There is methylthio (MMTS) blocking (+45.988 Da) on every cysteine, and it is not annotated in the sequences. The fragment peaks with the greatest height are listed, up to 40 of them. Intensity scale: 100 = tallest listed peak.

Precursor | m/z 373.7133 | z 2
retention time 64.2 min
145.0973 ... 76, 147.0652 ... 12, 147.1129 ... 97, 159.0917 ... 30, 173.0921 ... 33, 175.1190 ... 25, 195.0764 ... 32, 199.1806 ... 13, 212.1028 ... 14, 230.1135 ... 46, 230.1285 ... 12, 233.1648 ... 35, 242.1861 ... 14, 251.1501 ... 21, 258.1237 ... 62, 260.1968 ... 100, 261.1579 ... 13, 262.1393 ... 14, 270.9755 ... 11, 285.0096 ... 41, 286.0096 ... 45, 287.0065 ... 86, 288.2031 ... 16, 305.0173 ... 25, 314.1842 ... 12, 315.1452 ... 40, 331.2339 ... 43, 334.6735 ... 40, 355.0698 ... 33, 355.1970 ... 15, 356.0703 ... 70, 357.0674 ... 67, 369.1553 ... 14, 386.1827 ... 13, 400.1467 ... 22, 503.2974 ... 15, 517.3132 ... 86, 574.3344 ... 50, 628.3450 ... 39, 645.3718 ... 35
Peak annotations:
m/z 147.1129: y1 +K
m/z 260.1968: y2 +L
m/z 503.2974: y4 +GW
m/z 574.3344: y5 +A
m/z 645.3718: y6 +A
m/z 173.0921: b2 +TA
m/z 242.1861: y2-H2O
m/z 628.3450: y6-NH3
m/z 145.0973: a2
m/z 315.1452: AGW internal
m/z 386.1827: AAGW internal
m/z 159.0917: immonium W
Proposed peptide: TAAGWLK, 98%
Modified residues: none; Explained intensity: 37%; Cleavages seen: 5 of 6; Protein match: E3 ubiquitin-protein ligase TRIM35 (Trim35, Q8C006); Taxon: Mus musculus; Cleavage: one end was not made by the enzyme; Order taken from the database: G4-W5

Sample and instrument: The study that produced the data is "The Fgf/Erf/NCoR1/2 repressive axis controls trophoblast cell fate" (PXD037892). This sample is of Mus musculus origin. Recorded for this sample: strain: TSGFP trophoblast stem cell line; material: trophoblast stem cells; genotype: Tbl1x-3xFlag overexpression; treatment: PD0325901; dose: 3 µM; extract: anti-FLAG co-immunoprecipitation of nuclear extract, on-bead digest; method: Orbitrap Fusion Lumos. Digestion enzyme: trypsin. Tandem mass spectra were obtained by HCD.